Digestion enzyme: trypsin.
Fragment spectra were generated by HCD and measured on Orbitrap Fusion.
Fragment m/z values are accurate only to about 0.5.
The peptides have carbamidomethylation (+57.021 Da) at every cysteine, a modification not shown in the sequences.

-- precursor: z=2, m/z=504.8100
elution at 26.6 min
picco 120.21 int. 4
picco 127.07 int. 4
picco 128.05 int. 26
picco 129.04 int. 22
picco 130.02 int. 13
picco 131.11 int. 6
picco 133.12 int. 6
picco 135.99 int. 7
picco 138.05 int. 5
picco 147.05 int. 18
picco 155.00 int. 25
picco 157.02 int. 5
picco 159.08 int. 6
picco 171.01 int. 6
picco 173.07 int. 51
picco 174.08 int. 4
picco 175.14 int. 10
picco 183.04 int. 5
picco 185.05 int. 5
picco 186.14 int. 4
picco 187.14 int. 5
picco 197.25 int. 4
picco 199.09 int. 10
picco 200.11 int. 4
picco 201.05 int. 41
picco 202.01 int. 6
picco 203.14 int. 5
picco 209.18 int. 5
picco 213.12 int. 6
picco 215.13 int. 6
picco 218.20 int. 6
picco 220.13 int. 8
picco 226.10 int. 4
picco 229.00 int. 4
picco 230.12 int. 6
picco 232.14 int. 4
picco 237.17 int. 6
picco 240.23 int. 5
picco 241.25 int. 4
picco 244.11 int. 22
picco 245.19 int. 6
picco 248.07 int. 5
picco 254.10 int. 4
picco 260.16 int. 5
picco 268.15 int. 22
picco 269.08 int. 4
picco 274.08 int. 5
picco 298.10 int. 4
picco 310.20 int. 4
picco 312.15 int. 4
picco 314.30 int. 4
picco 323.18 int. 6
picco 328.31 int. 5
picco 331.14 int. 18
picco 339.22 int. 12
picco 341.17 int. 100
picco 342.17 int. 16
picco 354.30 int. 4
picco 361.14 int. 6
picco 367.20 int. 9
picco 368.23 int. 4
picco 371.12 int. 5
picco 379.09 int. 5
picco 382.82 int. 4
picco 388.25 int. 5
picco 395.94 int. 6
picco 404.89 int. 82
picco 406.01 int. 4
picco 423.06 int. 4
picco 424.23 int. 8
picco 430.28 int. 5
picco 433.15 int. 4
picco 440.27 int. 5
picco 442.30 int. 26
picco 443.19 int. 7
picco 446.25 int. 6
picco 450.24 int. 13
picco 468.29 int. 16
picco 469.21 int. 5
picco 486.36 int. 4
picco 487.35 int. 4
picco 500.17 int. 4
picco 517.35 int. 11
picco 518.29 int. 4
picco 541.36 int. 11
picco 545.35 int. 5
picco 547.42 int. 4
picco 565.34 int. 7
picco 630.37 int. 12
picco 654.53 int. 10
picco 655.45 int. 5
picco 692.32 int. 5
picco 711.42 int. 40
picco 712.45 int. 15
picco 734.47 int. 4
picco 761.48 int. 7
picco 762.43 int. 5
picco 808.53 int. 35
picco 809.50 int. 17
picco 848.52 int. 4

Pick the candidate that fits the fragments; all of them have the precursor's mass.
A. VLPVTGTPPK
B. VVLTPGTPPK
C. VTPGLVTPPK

Select C (VTPGLVTPPK).

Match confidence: 0.99
What each peak is: 147.05 -> y1 | 173.07 -> a2 | 183.04 -> b2-H2O | 201.05 -> b2 | 226.10 -> y2-H2O | 244.11 -> y2 | 298.10 -> b3 | 323.18 -> y3-H2O | 341.17 -> y3 | 404.89 -> y8++ | 424.23 -> y4-H2O | 442.30 -> y4 | 443.19 -> y4 isotope | 450.24 -> b5-H2O | 468.29 -> b5 | 469.21 -> b5 isotope | 541.36 -> y5 | 654.53 -> y6 | 655.45 -> y6 isotope | 711.42 -> y7 | 712.45 -> y7 isotope | 808.53 -> y8 | 809.50 -> y8 isotope